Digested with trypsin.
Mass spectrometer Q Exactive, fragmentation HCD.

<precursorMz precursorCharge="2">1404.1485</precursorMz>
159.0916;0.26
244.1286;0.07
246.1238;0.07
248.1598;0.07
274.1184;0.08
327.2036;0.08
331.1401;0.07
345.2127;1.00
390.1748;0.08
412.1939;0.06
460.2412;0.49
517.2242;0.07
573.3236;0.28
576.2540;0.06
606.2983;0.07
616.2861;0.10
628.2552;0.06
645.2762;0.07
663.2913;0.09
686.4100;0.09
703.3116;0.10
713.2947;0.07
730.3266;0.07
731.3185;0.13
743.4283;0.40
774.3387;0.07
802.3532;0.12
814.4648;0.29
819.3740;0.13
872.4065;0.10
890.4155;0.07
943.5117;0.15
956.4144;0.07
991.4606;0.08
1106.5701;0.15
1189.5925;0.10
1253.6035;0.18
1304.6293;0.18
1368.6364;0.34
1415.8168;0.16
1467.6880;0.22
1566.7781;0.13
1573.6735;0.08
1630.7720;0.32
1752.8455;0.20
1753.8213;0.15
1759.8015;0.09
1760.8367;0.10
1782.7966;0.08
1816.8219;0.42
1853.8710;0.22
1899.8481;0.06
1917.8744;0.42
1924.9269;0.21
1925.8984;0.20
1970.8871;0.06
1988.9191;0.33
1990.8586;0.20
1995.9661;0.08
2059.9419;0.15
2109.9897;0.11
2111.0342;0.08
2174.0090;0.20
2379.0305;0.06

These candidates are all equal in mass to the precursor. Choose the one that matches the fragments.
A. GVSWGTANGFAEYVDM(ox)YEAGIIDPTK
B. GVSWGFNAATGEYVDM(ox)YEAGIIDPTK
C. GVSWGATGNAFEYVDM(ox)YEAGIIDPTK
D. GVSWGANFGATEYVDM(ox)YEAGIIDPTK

Option B. b and y ions that find a matching peak: 15 for A, 23 for B, 15 for C and 17 for D.

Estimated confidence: very high, 99%
Peak annotations: {"345.2127": "y3", "460.2412": "y4", "1816.8219": "y16", "1917.8744": "y17", "743.4283": "y7", "1368.6364": "y12", "1988.9191": "y18", "1630.7720": "y14", "814.4648": "y8", "573.3236": "y5", "159.0916": "immonium W", "1467.6880": "y13", "1853.8710": "y17-CH4SO", "2174.0090": "y20", "1253.6035": "y11", "1304.6293": "y12-CH4SO", "2059.9419": "y19", "1106.5701": "y10", "943.5117": "y9", "819.3740": "b8", "731.3185": "b7-NH3", "802.3532": "b8-NH3", "2109.9897": "y20-CH4SO", "872.4065": "b9-H2O", "616.2861": "b6-H2O", "686.4100": "y6", "1759.8015": "y15", "274.1184": "SW internal", "390.1748": "GFNA internal", "991.4606": "b10", "327.2036": "y3-H2O", "248.1598": "y2", "244.1286": "b3", "730.3266": "b7-H2O", "890.4155": "b9", "331.1401": "SWG internal", "246.1238": "SW-CO internal", "412.1939": "b4-H2O", "1970.8871": "y18-H2O", "1899.8481": "y17-H2O"}